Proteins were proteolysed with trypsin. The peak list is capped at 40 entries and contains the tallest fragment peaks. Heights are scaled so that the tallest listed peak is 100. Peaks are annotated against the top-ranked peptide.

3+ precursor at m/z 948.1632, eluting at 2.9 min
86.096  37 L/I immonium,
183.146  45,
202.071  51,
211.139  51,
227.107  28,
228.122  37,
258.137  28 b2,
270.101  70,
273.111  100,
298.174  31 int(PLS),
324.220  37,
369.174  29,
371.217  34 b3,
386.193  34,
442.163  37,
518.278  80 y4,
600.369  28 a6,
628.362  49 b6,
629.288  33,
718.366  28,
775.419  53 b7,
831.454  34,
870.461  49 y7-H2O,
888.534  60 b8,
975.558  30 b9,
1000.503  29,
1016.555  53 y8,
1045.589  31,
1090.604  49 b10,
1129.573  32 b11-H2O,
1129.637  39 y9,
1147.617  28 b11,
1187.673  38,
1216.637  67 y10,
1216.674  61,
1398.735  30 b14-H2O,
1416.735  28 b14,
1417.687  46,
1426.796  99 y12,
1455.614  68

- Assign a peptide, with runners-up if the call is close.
  1) KEISGIFLSN(+0.98)GPGDPLSLQQEIEEIK, 0.98